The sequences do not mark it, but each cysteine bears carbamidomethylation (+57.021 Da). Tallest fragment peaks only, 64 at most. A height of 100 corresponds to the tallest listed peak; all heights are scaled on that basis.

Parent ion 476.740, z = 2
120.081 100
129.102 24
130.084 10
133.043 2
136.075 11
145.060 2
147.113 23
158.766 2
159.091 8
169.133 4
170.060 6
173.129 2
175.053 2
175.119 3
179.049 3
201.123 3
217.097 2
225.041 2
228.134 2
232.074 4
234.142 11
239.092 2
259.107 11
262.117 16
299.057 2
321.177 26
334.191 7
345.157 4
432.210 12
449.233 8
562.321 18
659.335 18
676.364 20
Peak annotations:
* 120.08 = Imm-F
* 129.10 = y1-H2O
* 130.08 = y1-NH3
* 147.11 = y1
* 228.13 = internal NL
* 234.14 = y2
* 259.11 = b2-H2O
* 262.12 = internal FN
* 321.18 = y3
* 432.21 = y4-NH3
* 449.23 = y4
* 562.32 = y5
* 659.34 = y6-NH3
* 676.36 = y6
Suggested sequence: (ac)-SFNLQSSK
Certainty: confident
Intensity explained: 81%
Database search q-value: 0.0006
From protein: Epidermal retinol dehydrogenase 2 (SDR16C5, Q8N3Y7)
Species: Homo sapiens
Order not shown by the fragments: S1-F2

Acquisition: Sample from Homo sapiens. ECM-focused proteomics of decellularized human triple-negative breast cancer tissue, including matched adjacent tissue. Cleaved with trypsin. The instrument was Q Exactive.